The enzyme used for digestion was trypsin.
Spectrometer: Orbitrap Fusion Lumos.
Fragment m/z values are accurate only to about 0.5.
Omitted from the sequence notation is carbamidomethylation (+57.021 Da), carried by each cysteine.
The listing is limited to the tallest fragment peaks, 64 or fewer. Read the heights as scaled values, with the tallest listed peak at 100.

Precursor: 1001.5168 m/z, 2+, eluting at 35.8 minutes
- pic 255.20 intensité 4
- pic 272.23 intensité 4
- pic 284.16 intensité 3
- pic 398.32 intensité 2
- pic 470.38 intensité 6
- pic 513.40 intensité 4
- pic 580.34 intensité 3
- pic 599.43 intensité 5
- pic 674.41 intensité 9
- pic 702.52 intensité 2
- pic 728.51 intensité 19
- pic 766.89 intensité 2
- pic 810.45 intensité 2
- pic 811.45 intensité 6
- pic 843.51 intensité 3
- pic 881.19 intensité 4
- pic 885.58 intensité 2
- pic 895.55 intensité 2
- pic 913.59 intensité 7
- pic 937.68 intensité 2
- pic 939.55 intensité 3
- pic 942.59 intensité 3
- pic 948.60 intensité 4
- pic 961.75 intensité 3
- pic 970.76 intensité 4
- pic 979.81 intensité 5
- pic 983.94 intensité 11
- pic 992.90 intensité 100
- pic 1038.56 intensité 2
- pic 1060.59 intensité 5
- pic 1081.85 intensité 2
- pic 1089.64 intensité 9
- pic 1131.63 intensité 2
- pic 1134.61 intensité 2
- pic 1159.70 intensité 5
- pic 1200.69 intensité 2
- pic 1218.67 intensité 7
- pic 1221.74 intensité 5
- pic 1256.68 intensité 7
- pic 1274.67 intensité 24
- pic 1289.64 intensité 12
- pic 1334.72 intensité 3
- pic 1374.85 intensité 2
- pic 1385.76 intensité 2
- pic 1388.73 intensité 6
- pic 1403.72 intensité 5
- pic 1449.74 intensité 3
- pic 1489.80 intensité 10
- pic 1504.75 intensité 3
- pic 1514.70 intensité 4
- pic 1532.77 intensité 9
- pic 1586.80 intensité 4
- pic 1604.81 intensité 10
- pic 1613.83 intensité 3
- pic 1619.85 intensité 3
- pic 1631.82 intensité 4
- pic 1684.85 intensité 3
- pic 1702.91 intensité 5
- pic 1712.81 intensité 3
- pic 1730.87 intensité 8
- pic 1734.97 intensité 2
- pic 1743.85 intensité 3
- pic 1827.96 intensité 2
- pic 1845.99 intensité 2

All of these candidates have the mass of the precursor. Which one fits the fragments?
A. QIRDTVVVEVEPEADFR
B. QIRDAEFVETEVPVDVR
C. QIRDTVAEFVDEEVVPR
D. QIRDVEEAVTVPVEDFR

Candidate C. The b and y ions that match come to 9 for A, 10 for B, 28 for C and 7 for D.

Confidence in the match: 0.99
Peaks accounted for: {"272.23": "y2", "470.38": "y4", "599.43": "y5", "728.51": "y6", "843.51": "y7", "942.59": "y8", "1089.64": "y9", "1218.67": "y10", "1289.64": "y11", "1388.73": "y12", "1489.80": "y13", "1604.81": "y14", "881.19": "y15 2+", "937.68": "y16 2+", "398.32": "b3", "513.40": "b4", "913.59": "b8", "1060.59": "b9", "1159.70": "b10", "1274.67": "b11", "1403.72": "b12", "1532.77": "b13", "1631.82": "b14", "1730.87": "b15", "1827.96": "b16", "255.20": "y2-NH3", "1200.69": "y10-H2O", "1586.80": "y14-H2O", "1743.85": "y15-NH3", "895.55": "b8-H2O", "1256.68": "b11-H2O", "1385.76": "b12-H2O", "1514.70": "b13-H2O", "1613.83": "b14-H2O", "1712.81": "b15-H2O", "885.58": "a8", "1131.63": "a10", "1504.75": "a13", "1702.91": "a15", "992.90": "p-H2O 2+"}